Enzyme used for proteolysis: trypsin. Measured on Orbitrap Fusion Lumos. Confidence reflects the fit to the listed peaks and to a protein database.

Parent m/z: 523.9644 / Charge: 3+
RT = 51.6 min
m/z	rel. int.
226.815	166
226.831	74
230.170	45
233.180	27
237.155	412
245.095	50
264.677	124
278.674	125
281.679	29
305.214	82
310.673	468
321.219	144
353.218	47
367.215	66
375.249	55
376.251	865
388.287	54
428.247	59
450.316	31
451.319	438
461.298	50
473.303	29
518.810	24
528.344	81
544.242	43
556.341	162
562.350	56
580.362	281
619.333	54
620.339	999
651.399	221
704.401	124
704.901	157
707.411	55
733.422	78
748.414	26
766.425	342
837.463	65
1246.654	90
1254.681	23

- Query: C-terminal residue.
  Lysine [K].

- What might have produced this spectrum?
  * (+304.21)-APM(+15.99)IADAEK(+304.21) (near certain, 99%)

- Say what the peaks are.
  m/z 620.339: b3+
m/z 376.251: b1+
m/z 451.319: y1+
m/z 766.425: y4+
m/z 580.362: y2+
m/z 651.399: y3+
m/z 556.341: b3-CH4SO+
m/z 305.214: whole tag
m/z 733.422: b4+
m/z 837.463: y5+
m/z 562.350: y2-H2O+
m/z 245.095: int PM(+15.99)
m/z 544.242: int PM(+15.99)IAD
m/z 281.679: y2-H2O++
m/z 473.303: b2+
m/z 748.414: y4-H2O+

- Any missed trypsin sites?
  There are none.

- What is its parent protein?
  DNA-directed RNA polymerase subunit beta' (rpoC, Q6MJ10), residues 638 to 646.